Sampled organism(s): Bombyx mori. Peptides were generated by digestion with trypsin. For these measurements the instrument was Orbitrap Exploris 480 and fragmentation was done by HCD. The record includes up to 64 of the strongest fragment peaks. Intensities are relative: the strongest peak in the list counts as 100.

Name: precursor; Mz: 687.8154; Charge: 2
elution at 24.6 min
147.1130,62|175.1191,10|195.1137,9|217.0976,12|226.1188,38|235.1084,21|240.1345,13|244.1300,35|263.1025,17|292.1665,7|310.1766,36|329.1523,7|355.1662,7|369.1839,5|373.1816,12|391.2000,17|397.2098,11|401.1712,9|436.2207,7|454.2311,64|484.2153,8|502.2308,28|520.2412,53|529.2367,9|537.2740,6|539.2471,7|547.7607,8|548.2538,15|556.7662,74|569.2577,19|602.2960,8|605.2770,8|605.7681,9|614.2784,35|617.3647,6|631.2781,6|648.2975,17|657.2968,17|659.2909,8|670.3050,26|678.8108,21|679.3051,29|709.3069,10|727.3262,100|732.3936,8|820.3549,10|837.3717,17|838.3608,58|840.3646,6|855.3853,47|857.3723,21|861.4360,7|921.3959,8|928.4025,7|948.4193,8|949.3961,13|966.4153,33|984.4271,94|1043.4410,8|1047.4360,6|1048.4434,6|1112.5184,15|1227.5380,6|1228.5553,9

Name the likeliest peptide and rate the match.
FDKEQGTDGSYK
Probability: 0.99

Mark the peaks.
y1 +K 147.1130 | y2 +Y 310.1766 | y3 +S 397.2098 | y4 +G 454.2311 | y5 +D 569.2577 | y6 +T 670.3050 | y7 +G 727.3262 | y8 +Q 855.3853 | y9 +E 984.4271 | y10 +K 1112.5184 | y10^2+ 556.7662 | y11^2+ +D 614.2784 | b2 +FD 263.1025 | b3 +K 391.2000 | b4 +E 520.2412 | b5 +Q 648.2975 | b8 +GTD 921.3959 | y2-H2O 292.1665 | y4-H2O 436.2207 | y8-H2O 837.3717 | y8-NH3 838.3608 | y9-H2O 966.4153 | y10-H2O^2+ 547.7607 | y10-NH3^2+ 548.2538 | y11-H2O^2+ 605.2770 | y11-NH3^2+ 605.7681 | b4-H2O 502.2308 | b5-NH3 631.2781 | b10-H2O 1047.4360 | a2 235.1084 | precursor-H2O^2+ 678.8108 | precursor-NH3^2+ 679.3051 | internal-DK 244.1300 | b10-H2O 13C 1048.4434

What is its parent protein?
Putative cuticle protein (BmorCPR34, C0H6M6), residues 76 to 87.